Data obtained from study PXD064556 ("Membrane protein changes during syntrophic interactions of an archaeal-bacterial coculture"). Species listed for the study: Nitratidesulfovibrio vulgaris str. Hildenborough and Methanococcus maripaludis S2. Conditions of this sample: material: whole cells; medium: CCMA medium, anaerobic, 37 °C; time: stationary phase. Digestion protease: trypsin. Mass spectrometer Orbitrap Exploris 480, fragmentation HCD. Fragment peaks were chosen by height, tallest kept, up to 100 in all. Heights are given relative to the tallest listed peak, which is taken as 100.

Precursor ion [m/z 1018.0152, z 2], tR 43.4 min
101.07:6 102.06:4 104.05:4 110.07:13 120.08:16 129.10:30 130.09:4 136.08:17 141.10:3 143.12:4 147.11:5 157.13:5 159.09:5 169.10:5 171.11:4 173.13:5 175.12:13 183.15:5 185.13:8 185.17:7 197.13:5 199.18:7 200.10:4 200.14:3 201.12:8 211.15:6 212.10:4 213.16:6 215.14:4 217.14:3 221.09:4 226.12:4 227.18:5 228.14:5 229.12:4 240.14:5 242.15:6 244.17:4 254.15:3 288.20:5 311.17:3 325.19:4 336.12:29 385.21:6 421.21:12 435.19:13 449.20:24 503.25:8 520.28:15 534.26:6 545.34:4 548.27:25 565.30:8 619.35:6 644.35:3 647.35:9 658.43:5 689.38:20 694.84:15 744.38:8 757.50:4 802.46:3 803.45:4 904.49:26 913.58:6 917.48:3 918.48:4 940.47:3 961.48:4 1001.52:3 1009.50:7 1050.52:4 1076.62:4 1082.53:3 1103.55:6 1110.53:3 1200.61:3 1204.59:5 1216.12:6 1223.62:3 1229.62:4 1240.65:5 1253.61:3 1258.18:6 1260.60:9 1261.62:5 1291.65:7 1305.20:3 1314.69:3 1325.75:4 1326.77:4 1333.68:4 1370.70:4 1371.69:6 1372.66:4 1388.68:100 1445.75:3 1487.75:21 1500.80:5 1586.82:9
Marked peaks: 147.11 y1, 565.30 y4, 1103.55 y8, 1204.59 y9, 1388.68 y11, 694.84 y11²⁺, 1487.75 y12, 744.38 y12²⁺, 1586.82 y13, 221.09 b2, 336.12 b3, 449.20 b4, 548.27 b5, 647.35 b6, 129.10 y1-H2O, 130.09 y1-NH3, 421.21 a4, 520.28 a5, 619.35 a6, 1009.50 p-NH3²⁺, 185.17 internal IV-CO, 197.13 internal VP, 201.12 internal DI-CO, 213.16 internal IV, 229.12 internal DI, 385.21 internal VPST, 104.05 immonium M, 120.08 immonium F, 136.08 immonium Y
Sequence: GYDIVVPSTYFIDMMRK
Estimated confidence: 99%
Not ruled out: n/a
Modified residues: none
Formula: C93H143N21O26S2
Calculated mass: 2033.9955 Da
Explained intensity: 52%
Backbone bonds with an ion: 9 of 16
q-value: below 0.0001
Source protein: Polyamine ABC transporter, periplasmic polyamine-binding protein (DVU_0095, Q72FW8)
Species: Nitratidesulfovibrio vulgaris